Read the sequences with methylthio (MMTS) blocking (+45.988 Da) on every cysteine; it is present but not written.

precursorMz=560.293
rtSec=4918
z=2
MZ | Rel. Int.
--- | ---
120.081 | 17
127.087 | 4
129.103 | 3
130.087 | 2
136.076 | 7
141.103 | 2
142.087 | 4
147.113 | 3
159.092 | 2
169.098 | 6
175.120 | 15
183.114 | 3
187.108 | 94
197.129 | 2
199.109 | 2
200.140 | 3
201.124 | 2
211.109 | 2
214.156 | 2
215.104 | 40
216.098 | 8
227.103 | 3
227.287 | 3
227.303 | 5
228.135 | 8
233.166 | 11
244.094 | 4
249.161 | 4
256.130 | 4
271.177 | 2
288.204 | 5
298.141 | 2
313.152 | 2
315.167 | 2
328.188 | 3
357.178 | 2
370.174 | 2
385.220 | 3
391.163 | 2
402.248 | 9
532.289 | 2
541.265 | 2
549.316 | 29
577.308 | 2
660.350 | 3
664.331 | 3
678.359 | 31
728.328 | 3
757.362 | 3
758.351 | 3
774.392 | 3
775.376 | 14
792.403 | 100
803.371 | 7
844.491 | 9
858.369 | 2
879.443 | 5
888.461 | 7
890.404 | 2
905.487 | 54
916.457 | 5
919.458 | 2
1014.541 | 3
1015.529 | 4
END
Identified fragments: 120.081 = imm. F; 175.120 = y_1+; 187.108 = a_2+; 200.140 = int. IN-CO; 215.104 = b_2+; 216.098 = int. NE-CO; 228.135 = int. IN; 244.094 = int. NE; 271.177 = y_2-NH3+; 288.204 = y_2+; 328.188 = b_3+; 357.178 = int. INE; 385.220 = y_3-NH3+; 391.163 = int. NEF; 402.248 = y_3+; 532.289 = y_4-NH3+; 549.316 = y_4+; 660.350 = y_5-H2O+; 678.359 = y_5+; 774.392 = y_6-H2O+; 775.376 = y_6-NH3+; 792.403 = y_6+; 888.461 = y_7-NH3+; 905.487 = y_7+
Interpretation: DVINEFNLR
Chance of being right: 0.99
Close rivals: none
Mods: none
Theoretical neutral mass: 1118.5720 Da
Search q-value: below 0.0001
Order taken from the database: D1-V2

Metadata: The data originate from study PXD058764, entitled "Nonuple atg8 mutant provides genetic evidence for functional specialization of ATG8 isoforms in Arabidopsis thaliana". Organism of origin: Arabidopsis thaliana. Sample details: strain: Col-0; material: seedlings, 7-day-old; extract: streptavidin pull-down of biotinylated proteins, on-bead trypsin digest. The protease here was trypsin. The spectra come from Orbitrap Exploris 480, and fragmentation was by HCD.